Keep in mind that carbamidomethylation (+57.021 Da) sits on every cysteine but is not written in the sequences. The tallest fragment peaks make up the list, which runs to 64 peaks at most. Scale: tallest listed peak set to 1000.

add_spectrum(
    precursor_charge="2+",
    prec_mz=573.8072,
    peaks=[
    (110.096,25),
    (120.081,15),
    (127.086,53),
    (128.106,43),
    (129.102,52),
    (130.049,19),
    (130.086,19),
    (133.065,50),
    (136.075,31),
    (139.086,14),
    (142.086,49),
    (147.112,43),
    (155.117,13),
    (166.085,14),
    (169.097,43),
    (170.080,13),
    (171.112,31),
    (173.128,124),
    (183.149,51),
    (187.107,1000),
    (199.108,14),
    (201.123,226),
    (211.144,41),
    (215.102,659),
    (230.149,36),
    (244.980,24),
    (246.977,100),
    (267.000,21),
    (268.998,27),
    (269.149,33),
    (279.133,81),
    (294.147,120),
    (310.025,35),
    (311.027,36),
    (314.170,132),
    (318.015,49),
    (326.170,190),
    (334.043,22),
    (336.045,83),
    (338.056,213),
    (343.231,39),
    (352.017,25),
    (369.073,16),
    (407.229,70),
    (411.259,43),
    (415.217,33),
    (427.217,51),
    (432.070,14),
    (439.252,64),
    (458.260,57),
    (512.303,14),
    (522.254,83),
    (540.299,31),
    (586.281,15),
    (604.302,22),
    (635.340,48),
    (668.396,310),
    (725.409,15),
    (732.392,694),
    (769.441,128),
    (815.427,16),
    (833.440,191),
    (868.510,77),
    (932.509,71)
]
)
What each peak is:
147.112: y1
294.147: y2
407.229: y3
522.254: y4
635.340: y5
732.392: y6
833.440: y7
932.509: y8
215.102: b2
314.170: b3
415.217: b4
129.102: y1-H2O
130.086: y1-NH3
230.149: y2-CH4SO
343.231: y3-CH4SO
458.260: y4-CH4SO
668.396: y6-CH4SO
769.441: y7-CH4SO
815.427: y7-H2O
868.510: y8-CH4SO
187.107: a2
171.112: int(TP-CO)
173.128: int(VT-CO)
183.149: int(PL-CO)
199.108: int(TP)
201.123: int(VT)
211.144: int(PL)
326.170: int(PLD)
411.259: int(VTPL)
427.217: int(TPLD)
439.252: int(PLDI)
Best hit: DVVTPLDIM[Oxidation]K (0.99)
Modifications: oxidation on M9 | Elemental formula: C50H87N11O17S | Error: -0.3 ppm | Share of listed intensity explained: 79% | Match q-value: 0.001 | Stretches of unproven order: D1-V2

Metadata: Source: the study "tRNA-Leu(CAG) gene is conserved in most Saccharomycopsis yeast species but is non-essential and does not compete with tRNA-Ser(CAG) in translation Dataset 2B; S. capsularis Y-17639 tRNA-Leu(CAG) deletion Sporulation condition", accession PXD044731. Organism of origin: Saccharomycopsis capsularis. Recorded for this sample: strain: NRRL Y-17639; genotype: tRNA-Leu(CAG) deletion; material: cells; treatment: sporulation condition; medium: YM agar; time: 24 days at 25 °C. The peptides come from proteins digested with trypsin. The instrument in this experiment was Q Exactive. Multiply charged fragments may be listed at their singly charged m/z, since the data were charge-deconvoluted.